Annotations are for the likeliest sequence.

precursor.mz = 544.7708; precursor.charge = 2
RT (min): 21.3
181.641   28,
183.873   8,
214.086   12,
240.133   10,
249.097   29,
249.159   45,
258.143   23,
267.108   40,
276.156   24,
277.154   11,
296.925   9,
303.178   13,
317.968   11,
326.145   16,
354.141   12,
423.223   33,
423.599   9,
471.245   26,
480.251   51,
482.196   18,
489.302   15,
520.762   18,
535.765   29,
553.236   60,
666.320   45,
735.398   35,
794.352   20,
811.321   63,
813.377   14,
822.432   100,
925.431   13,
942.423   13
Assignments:
| m/z | ion |
|---|---|
| 249.097 | b2-H2O |
| 258.143 | y2-H2O |
| 267.108 | b2 |
| 276.156 | y2 |
| 326.145 | a3 |
| 354.141 | b3 |
| 423.223 | y3 |
| 471.245 | y9-H2O++ |
| 480.251 | y9++ |
| 482.196 | b5 |
| 535.765 | precursor-H2O++ |
| 553.236 | b6 |
| 666.320 | b7 |
| 735.398 | y7 |
| 813.377 | b8 |
| 822.432 | y8 |
| 942.423 | b9 |
Leading candidate: [+42.0106]-SHSGAAIFEK, almost certain, 99%
Theoretical neutral mass: 1087.5298 Da
Intensity explained: 67%
Bond coverage: 8 of 9
Measured neutral mass: 1087.527 Da
Order taken from the database: G4-A5

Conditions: Sample source (organism): Saccharomyces cerevisiae. Sample details: strain: BY4741; material: isolated vacuoles; genotype: vps35 deletion; time: stationary phase. For digestion, trypsin was used. Instrument: Orbitrap Eclipse; fragmentation: HCD.